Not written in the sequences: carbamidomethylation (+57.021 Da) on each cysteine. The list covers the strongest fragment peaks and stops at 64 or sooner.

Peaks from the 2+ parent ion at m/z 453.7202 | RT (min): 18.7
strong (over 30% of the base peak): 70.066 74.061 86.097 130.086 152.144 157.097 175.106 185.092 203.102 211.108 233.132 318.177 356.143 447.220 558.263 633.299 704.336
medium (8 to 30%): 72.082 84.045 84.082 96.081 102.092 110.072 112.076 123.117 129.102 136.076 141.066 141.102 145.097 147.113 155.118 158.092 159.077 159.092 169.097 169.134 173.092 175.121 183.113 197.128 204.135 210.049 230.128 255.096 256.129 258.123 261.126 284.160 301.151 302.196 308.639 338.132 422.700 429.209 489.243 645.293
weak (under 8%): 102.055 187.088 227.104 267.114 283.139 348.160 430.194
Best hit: TTAWENGK (prob. 99%)
Molecular formula: C39H59N11O14
Matched intensity: 41%
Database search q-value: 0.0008
Organism: Caenorhabditis elegans
Residues whose order the peaks leave open: none
Ions assigned: 74.061 is a1, 84.045 is imm(E-H2O), 84.082 is imm(K-NH3), 102.055 is imm(E), 129.102 is y1-H2O, 130.086 is y1-NH3, 147.113 is y1, 159.092 is imm(W), 175.106 is a2, 185.092 is b2-H2O, 203.102 is b2, 204.135 is y2, 256.129 is b3-H2O, 301.151 is y3-NH3, 308.639 is y5-NH3²⁺, 318.177 is y3, 429.209 is y4-H2O, 430.194 is y4-NH3, 447.220 is y4, 633.299 is y5, 704.336 is y6

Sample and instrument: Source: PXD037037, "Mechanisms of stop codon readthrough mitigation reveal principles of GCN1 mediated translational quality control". Species listed for the study: Caenorhabditis elegans and Homo sapiens. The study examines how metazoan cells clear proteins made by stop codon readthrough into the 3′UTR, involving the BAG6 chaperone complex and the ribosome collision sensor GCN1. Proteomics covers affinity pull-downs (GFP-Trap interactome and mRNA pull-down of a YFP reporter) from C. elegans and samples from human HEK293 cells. Proteins were proteolysed with trypsin. Precursors were fragmented using HCD; instrument: Q Exactive HF.